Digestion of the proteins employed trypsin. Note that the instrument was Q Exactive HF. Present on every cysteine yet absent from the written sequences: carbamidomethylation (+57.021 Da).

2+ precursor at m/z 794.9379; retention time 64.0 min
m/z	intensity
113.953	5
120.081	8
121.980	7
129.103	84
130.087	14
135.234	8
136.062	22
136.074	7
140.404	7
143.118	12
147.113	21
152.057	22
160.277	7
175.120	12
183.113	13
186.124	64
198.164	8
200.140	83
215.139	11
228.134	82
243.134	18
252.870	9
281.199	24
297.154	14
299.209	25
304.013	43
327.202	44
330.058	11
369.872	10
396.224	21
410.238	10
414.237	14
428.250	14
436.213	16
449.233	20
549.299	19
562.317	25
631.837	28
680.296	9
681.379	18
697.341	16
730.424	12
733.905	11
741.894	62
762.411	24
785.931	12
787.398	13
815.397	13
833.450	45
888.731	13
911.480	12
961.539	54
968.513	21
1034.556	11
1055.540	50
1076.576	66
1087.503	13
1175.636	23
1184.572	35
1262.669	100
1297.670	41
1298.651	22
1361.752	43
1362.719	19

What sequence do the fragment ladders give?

With m/z 794.9379 and charge 2+, the precursor has a neutral mass of 1587.861 Da.

y series | from C-terminus | start H2O + H+ (19.018):
y1 175.120: +156.102 = R
y? 436.213: +261.093 = possibly C(+57.02) + T, or F + N, or M(+15.99) + N (order not shown)
y? 549.299: +113.086 = L/I
y? 762.411: +213.112 = possibly G + R, or N + V (order not shown)
y? 833.450: +71.039 = A
y? 961.539: +128.089 = K
y? 1076.576: +115.037 = D
y? 1175.636: +99.060 = V
y? 1262.669: +87.033 = S
y? 1361.752: +99.083 = V
From the last y ion up to MH+: 227.12 = possibly L/I + N, or Q + V (order not shown)

b series read N-terminus first; origin at a proton (1.007):
b2 228.134: +227.127 = possibly A + R, or L/I + N, or Q + V (order not shown)
b3 327.202: +99.068 = V
b4 414.237: +87.035 = S

Combined: [gap 227.127]VSVDKA[gap 213.112]L[gap 261.093]R. These steps give only the mass of each gap. Leu and Ile weigh the same, so both are written L.

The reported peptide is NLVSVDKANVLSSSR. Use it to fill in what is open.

- NL: calculated 227.127, observed 227.127
- NV: calculated 213.111, observed 213.112
- SSS: calculated 261.096, observed 261.093
The peptide's calculated mass is 1587.858 Da.

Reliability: 0.99
Interpreted peaks:
  175.120 y1
  200.140 a2
  228.134 b2
  299.209 a3
  327.202 b3
  396.224 b4-H2O
  414.237 b4
  436.213 y4
  549.299 y5
  631.837 y12 2+
  681.379 y13 2+
  762.411 y7
  785.931 p-H2O 2+
  833.450 y8
  961.539 y9
  1076.576 y10
  1175.636 y11
  1262.669 y12
  1361.752 y13